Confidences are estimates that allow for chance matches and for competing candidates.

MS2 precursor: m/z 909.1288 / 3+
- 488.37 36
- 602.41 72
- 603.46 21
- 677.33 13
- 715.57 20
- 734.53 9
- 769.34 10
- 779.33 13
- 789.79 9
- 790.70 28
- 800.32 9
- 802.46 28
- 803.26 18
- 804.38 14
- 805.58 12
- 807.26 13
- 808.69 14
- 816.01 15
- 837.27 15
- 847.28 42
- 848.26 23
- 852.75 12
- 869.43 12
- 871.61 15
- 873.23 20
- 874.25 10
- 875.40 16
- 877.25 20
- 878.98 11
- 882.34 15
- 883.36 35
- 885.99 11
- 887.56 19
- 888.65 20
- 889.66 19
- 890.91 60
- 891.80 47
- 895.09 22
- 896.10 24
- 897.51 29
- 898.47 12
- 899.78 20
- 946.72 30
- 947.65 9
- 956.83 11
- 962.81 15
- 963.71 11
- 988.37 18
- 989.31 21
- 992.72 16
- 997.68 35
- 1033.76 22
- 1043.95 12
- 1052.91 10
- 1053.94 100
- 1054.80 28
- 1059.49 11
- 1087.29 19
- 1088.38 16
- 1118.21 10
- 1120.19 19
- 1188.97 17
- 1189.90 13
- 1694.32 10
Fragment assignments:
- 488.37: y4
- 602.41: y5
- 715.57: y6
- 802.46: y7
- 946.72: y9
- 1033.76: y10
- 869.43: y16^2
- 790.70: b15^2
- 847.28: b16^2
- 890.91: b17^2
- 962.81: b19^2
- 871.61: y8-H2O
- 1053.94: b21-H2O^2
- 603.46: y5 iso1
- 947.65: y9 iso1
Best hit: PIDNGPPILAEAYLDISGSSINPSER [fairly high, 90%]
PTMs: none; Elemental formula: C119H189N31O42; Calculated monoisotopic mass: 2724.3606 Da; Precursor mass error: +1.4 ppm; Residues whose order the peaks leave open: P1-A10, E11-D15, G18-S19, P23-R26

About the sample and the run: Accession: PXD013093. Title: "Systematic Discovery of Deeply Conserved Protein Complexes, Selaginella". This sample is of Selaginella moellendorffii origin. Sample conditions: run type: fraction series; material: green tissue; extract: native protein extract, size exclusion chromatography; fraction: SEC fraction 12. The enzyme used for digestion was trypsin. The instrument used was Orbitrap Fusion Lumos. MS2 resolution: low (0.5 m/z tolerance).